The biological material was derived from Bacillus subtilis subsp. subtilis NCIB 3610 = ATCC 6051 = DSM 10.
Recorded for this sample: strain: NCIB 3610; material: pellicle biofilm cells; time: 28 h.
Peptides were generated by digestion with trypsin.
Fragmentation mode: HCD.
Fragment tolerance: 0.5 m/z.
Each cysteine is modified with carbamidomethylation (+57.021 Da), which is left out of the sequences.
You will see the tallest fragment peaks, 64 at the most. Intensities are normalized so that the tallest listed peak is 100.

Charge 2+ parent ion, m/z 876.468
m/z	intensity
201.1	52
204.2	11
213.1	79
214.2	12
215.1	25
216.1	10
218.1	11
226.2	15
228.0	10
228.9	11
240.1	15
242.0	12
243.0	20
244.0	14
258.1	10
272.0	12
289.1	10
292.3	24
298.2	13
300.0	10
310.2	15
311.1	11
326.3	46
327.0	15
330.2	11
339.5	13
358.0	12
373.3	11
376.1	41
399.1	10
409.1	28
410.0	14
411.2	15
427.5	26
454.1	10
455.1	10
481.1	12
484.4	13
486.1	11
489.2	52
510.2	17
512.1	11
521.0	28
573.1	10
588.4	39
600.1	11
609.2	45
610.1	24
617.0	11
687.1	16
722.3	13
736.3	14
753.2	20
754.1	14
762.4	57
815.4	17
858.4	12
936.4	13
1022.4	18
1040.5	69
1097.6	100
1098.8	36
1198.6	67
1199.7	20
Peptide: EVPDLTGPQQVVLSNR (0.99)
Molecular formula: C75H126N22O26
Monoisotopic mass: 1750.9214 Da
Matched intensity: 45%
Observed mass: 1750.921 Da
Stretches of unproven order: E1-V2, D4-L5, P8-Q9, Q10-V11, N15-R16
Identified fragments: 201.1 = a2; 289.1 = y2; 298.2 = a3; 326.3 = b3; 376.1 = y3; 489.2 = y4; 521.0 = y9 2+; 588.4 = y5; 762.4 = y14 2+; 815.4 = y7; 1040.5 = y9; 1097.6 = y10; 1098.8 = y10 iso1; 1198.6 = y11; 1199.7 = y11 iso1